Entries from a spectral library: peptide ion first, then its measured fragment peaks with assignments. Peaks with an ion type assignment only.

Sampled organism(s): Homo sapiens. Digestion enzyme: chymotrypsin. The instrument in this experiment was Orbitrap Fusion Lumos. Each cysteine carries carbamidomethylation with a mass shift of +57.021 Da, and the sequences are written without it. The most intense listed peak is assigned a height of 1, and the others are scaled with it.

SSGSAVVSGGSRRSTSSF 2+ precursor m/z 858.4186
849.412[1.00] "precursor-H2O^2";1111.512[0.46] "y11-NH3";
1210.580[0.44] "y12-NH3";489.231[0.21] "b6";
372.151[0.19] "b5-H2O";390.160[0.17] "b5";
775.879[0.17] "b17^2";1024.476[0.16] "y10-NH3";
471.217[0.14] "b6-H2O";1309.657[0.12] "y13-NH3";
594.809[0.11] "b13^2";461.233[0.11] "a6";
967.464[0.09] "y9-NH3";1380.682[0.07] "y14-NH3";
214.082[0.07] "b3-H2O";684.330[0.06] "y6";
570.279[0.06] "b7-H2O";1128.534[0.06] "y11";
732.366[0.06] "b9";588.301[0.06] "b7";
638.327[0.06] "b14^2";771.393[0.05] "y16^2";
175.071[0.05] "b2";319.126[0.05] "b4";
253.119[0.05] "y2";663.839[0.05] "y13^2";
766.875[0.04] "b17-H2O^2";688.848[0.03] "b15^2";
564.778[0.03] "y11^2";198.087[0.03] "internal-GSA-H2O";
216.098[0.03] "internal-GSA";258.144[0.03] "internal-SAV";
814.904[0.03] "y17^2";301.114[0.03] "b4-H2O"
Est. probability: 99%

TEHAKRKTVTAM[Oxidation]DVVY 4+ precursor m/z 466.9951
182.081[1.00] "y1";743.376[0.83] "b13^2";
136.076[0.65] "immonium Y";495.920[0.48] "b13^3";
792.910[0.29] "b14^2";685.861[0.14] "b12^2";
612.344[0.14] "b11^2";110.071[0.10] "immonium H";
457.578[0.08] "b12^3";734.369[0.07] "b13-H2O^2";
203.102[0.06] "a2";281.149[0.06] "y2";
231.097[0.06] "b2";368.155[0.05] "b3";
528.942[0.05] "b14^3";439.192[0.04] "b4";
783.903[0.04] "b14-H2O^2";408.565[0.04] "b11^3";
576.830[0.04] "b10^2";263.068[0.03] "internal-M[Oxidation]D";
1051.602[0.02] "b9"
Est. probability: 99%